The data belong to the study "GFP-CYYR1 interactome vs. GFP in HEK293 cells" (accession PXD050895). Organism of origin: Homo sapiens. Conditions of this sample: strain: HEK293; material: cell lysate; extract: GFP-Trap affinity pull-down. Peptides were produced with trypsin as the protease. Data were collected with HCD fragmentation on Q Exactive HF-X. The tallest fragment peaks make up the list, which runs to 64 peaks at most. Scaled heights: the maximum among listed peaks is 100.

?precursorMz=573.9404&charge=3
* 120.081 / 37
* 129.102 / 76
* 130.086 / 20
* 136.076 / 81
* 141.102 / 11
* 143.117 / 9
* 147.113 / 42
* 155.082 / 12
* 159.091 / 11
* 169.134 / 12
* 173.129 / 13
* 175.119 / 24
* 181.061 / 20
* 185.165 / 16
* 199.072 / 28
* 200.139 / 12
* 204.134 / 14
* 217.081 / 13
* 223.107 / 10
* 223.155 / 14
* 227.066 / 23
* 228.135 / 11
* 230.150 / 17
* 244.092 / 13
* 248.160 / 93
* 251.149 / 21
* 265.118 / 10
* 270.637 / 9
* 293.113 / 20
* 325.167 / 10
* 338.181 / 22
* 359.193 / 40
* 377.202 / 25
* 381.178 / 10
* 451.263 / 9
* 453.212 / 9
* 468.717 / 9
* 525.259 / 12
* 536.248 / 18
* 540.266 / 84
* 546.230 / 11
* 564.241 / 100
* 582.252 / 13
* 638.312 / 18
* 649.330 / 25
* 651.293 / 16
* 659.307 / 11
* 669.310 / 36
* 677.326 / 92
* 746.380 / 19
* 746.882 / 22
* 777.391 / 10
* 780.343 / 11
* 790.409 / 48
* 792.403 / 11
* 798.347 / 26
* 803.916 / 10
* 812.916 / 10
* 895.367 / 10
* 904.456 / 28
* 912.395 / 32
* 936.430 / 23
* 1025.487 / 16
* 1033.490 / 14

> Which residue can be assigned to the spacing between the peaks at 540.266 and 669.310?
The gap amounts to 129.044; the matching residue is glutamate (E) at residue mass 129.043.

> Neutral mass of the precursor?
1718.799 Da; that is (m/z − 1.00728) times 3.

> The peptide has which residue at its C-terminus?
Lysine [K].

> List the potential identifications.
EDSIHILNEEYETK
Confidence in the match: 99%
Other contenders: none close

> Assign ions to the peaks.
y1 147.113
y2 248.160
y3 377.202
y4 540.266
y4^2 270.637
y5 669.310
y6 798.347
y7 912.395
y8 1025.487
y10^2 638.312
b5 582.252
y1-18 129.102
y1-17 130.086
y2-18 230.150
y3-18 359.193
y5-18 651.293
y6-18 780.343
y7-17 895.367
b2-18 227.066
b5-18 564.241
b6-18 677.326
b7-18 790.409
b8-18 904.456
b9-18 1033.490
a2 217.081
int. LN-28 200.139
int. IH-28 223.155
int. LN 228.135
int. NE 244.092
int. IH 251.149
int. EY-28 265.118
int. EY 293.113
int. SIH 338.181
int. SIHI 451.263
int. DSIH 453.212
immonium Y 136.076

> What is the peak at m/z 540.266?
m/z 540.266, ion y4, the last 4 residues (YETK), charge 1+.

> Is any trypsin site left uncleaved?
No site was missed.

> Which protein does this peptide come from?
Golgin subfamily A member 4 (GOLGA4, Q13439), residues 935 to 948.

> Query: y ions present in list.
y1, y2, y3, y4, y5, y6, y7, y8 and y10.